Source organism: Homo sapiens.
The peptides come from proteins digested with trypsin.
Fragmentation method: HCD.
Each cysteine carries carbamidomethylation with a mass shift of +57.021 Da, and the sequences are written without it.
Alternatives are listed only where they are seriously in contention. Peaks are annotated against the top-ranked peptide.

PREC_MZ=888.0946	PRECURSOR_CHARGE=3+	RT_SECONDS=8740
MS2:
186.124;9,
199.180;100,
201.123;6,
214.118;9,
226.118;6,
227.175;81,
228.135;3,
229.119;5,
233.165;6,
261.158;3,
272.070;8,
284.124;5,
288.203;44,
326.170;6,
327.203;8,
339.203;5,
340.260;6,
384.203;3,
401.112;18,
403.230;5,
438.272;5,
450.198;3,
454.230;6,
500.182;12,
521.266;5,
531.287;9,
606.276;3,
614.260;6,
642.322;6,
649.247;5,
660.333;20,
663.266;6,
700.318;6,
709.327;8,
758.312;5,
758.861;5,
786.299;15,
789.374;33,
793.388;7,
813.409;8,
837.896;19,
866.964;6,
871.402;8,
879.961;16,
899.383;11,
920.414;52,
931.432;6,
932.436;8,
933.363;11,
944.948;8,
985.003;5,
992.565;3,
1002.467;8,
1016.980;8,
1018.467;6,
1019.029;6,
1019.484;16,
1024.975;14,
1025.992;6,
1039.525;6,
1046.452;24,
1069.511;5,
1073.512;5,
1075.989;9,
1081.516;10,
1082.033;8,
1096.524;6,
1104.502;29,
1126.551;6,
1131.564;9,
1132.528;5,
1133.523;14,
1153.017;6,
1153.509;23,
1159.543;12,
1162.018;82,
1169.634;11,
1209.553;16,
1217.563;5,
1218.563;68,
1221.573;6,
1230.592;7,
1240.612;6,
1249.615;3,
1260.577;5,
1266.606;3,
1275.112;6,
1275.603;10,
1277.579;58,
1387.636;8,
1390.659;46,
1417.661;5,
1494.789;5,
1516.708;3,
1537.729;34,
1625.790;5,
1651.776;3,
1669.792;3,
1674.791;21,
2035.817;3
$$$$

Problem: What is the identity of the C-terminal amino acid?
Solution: Arginine, i.e. R.

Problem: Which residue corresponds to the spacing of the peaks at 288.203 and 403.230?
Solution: They sit 115.027 apart, and that matches aspartate (D) (residue mass 115.027).

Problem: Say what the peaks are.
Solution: 186.124 = int NV-CO, 199.180 = a2, 201.123 = int LN(+0.98)-CO, 214.118 = int NV, 227.175 = b2, 229.119 = int LN(+0.98), 233.165 = int FL-CO, 261.158 = int FL, 288.203 = y2, 340.260 = b3, 384.203 = int VHF, 403.230 = y3, 531.287 = y4, 642.322 = y5-H2O, 660.333 = y5, 789.374 = y6, 813.409 = b15-H2O++, 837.896 = y14++, 920.414 = y7, 944.948 = y16++, 1002.467 = y17++, 1019.484 = y8, 1075.989 = y18++, 1104.502 = y19++, 1133.523 = y9, 1153.017 = y20-H2O++, 1153.509 = y20-NH3++, 1162.018 = y20++, 1209.553 = y21-H2O++, 1218.563 = y21++, 1266.606 = y22-NH3++, 1275.112 = y22++, 1275.603 = y22++ M+1, 1277.579 = y11, 1390.659 = y12, 1537.729 = y13, 1625.790 = b15-H2O, 1674.791 = y14

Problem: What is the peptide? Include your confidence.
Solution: LLLN(+0.98)GFDDVHFLGSNVMEEQDLR, probability 99%